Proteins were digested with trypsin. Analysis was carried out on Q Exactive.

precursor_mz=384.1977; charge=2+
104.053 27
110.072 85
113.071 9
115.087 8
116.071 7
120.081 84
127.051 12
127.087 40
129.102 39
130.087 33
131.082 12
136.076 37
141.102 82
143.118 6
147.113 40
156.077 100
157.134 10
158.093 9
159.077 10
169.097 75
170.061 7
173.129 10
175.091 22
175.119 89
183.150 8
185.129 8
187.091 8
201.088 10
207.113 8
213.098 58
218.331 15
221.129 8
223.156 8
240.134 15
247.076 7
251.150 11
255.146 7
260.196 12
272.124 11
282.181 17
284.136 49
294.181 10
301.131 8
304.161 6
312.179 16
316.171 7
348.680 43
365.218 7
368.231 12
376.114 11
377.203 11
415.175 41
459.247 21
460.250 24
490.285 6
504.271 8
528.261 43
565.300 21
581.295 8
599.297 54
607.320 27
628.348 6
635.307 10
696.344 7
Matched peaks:
ion	m/z
immonium M	104.053
immonium H	110.072
a2	141.102
y1	156.077
internal AL-CO	157.134
b2	169.097
internal AL	185.129
y2	213.098
b3	240.134
internal PAL	282.181
y3	284.136
internal ALM	316.171
y7^2	348.680
y4	415.175
y5	528.261
y6	599.297
y7	696.344
Best candidate: APALMAGH
Estimated confidence: 50%
Competing matches: APAIMAGH (prob. 50%)
The I/L forms fit the peaks equally well.
Neutral mass: 766.381 Da